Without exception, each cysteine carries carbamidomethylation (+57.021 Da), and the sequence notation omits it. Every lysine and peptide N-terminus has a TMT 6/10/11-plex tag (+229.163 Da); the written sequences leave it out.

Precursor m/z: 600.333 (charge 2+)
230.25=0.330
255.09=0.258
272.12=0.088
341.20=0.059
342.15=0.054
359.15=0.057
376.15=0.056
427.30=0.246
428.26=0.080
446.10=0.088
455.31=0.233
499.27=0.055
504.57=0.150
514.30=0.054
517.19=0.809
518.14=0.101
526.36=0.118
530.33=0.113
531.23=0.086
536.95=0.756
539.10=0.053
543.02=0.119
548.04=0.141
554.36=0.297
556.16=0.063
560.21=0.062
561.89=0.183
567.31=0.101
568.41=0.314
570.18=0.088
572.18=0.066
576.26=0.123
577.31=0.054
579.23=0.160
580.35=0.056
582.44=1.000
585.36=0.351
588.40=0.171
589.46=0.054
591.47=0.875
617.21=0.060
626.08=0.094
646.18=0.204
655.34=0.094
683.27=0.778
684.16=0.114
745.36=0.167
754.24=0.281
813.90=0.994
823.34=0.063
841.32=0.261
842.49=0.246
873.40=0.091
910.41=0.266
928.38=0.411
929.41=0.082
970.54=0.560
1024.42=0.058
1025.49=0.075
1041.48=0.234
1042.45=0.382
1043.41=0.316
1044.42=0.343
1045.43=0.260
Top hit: PQVEASSPR - firm, 99%
Chemical formula: C48[13C]4H87N14[15N]O17
Calculated mass: 1198.6509 Da
Explained intensity: 42%
Observed mass: 1198.651 Da
Order taken from the database: none
Fragment assignments:
mz,ion
591.47,parent-H2O++
517.19,y5
683.27,b4
928.38,b7
554.36,b3
754.24,b5
910.41,b7-H2O
841.32,b6
255.09,y2-NH3
427.30,a2
455.31,b2
646.18,y6
745.36,y7
526.36,a3
684.16,b4 M+1
518.14,y5 M+1
655.34,a4
873.40,y8
272.12,y2
446.10,y4
929.41,b7 M+1
1025.49,b8
823.34,b6-H2O
341.20,y3-H2O
359.15,y3
499.27,y5-H2O

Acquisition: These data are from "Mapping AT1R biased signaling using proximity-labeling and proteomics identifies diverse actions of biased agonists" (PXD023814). The sample derives from Homo sapiens. Sample details: material: cells (streptavidin-enriched proximity-labeled proteins); genotype: doxycycline-inducible AT1R-APEX overexpression; extract: biotin-streptavidin enrichment; method: TMT multiplexed labeling, Orbitrap. Protein cleavage by trypsin. Acquired with CID fragmentation. Fragment tolerance: 0.5 m/z.